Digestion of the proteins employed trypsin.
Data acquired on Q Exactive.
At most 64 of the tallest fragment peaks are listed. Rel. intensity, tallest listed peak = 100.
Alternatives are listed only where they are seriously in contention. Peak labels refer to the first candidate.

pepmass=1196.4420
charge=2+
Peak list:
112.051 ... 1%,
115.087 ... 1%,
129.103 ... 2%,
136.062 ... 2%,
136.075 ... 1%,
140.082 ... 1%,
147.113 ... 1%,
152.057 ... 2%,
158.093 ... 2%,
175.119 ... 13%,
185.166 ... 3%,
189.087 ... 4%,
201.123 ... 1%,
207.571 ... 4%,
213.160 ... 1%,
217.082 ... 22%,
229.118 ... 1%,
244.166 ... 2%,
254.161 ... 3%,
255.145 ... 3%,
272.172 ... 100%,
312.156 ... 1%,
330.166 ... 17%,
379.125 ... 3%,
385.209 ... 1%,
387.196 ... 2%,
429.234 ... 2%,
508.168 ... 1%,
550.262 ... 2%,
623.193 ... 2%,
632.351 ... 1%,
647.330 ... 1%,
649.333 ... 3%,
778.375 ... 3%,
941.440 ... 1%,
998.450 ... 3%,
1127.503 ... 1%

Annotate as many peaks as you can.
  175.119 y1+ +R
  272.172 y2+ +P
  387.196 y3+ +D
  550.262 y4+ +Y
  649.333 y5+ +V
  778.375 y6+ +E
  941.440 y7+ +Y
  998.450 y8+ +G
  1127.503 y9+ +E
  217.082 b2+ +SE
  330.166 b3+ +L
  429.234 b4+ +V
  158.093 y1-NH3+
  254.161 y2-H2O+
  255.145 y2-NH3+
  312.156 b3-H2O+
  189.087 a2+
  185.166 int(LV-CO)
  201.123 int(VE-CO)
  213.160 int(LV)
  229.118 int(VE)
  136.075 immonium Y

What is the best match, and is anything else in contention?
SELVES[+79.9663]DT[+79.9663]EDEGYEVYDPR (99%)

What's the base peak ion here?
What appears at m/z 272.172 is y2+, namely the last 2 residues (PR), charge 1+.